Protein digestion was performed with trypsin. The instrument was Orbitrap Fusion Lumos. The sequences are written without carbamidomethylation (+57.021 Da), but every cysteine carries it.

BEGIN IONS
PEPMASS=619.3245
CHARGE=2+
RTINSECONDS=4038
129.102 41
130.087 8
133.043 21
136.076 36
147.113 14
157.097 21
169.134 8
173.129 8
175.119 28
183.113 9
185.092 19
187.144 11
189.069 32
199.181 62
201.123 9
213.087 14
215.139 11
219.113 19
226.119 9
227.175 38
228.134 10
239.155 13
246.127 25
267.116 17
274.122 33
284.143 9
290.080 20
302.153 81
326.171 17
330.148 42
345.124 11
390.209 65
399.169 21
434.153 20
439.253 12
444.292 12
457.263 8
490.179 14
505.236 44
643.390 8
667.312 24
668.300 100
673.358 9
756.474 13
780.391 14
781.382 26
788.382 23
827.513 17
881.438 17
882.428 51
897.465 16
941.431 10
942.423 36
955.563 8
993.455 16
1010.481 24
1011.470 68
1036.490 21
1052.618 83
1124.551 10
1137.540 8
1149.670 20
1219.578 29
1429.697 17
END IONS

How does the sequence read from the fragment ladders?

The precursor has m/z 619.3245 and charge 2+, which gives a neutral mass of 1236.634 Da.

y ions: C-terminus first, starting mass water plus a proton (19.018):
y1 175.119: +156.101 = R
y(n) 390.209: +215.090 = a gap that may be N + T, or Q + S (this step gives no order)
y(n) 505.236: +115.027 = perhaps D
y(n) 668.300: +163.064 = Y
y(n) 781.382: +113.082 = L/I
y(n) 882.428: +101.046 = T
y(n) 1011.470: +129.042 = E
y(n) 1124.551: +113.081 = L/I
Subtract the last y ion from the whole peptide (MH+): 113.09 = L/I

Reading from the N-terminal end, the b series starts at a proton (1.007):
b2 227.175: +226.168 = perhaps L/I + L/I
b4 457.263: +230.088 = a gap that may be E + T (this step gives no order)

Combined: LLETLY(115.027 Da)(215.090 Da)R. These steps give only the mass of each gap. Each L may be isoleucine.

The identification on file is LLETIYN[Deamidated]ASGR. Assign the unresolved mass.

Gap 115.027 -> N[Deamidated] (115.027)
Gap 215.090 -> ASG (215.091)
Total: 1236.635 Da calculated, 1236.634 Da from the precursor.

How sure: near certain
Peak labels:
y6+	668.30
y9+	1011.47
y4+	390.21
a2+	199.18
y8+	882.43
y5+	505.24
b2+	227.18
Imm-Y	136.08
y1+	175.12
y7+	781.38
y9-H2O+	993.46
b4-H2O+	439.25
y10+	1124.55
b4+	457.26